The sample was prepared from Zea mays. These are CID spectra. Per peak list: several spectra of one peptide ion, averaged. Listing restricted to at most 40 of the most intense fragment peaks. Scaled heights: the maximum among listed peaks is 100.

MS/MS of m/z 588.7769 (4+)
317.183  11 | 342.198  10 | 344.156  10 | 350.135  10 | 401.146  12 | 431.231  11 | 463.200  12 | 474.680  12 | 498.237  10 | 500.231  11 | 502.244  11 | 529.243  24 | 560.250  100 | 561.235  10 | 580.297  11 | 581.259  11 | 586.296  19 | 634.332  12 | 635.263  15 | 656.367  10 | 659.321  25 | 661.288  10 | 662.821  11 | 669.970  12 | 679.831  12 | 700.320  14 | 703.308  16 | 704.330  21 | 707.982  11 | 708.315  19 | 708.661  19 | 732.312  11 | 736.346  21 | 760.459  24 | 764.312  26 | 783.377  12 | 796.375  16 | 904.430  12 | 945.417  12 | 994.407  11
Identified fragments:
- 463.20: y4
- 529.24: y10²⁺
- 560.25: y5
- 635.26: int. PHSPSE
- 659.32: y6
- 679.83: y13²⁺
- 707.98: y20³⁺
- 708.32: y20³⁺+i
- 708.66: y20³⁺+2i
- 736.35: b7
- 796.38: y7
- 945.42: b18²⁺
- 994.41: b9
Peptide: MVPHSPSEESTIGGFHVPAGC(+57.02)R
Confidence in the match: 0.90
Modifications: carbamidomethylation on C21
Monoisotopic mass: 2351.0787 Da
Order not shown by the fragments: M1-V2, P3-S7, S10-I12, G13-F15, A19-R22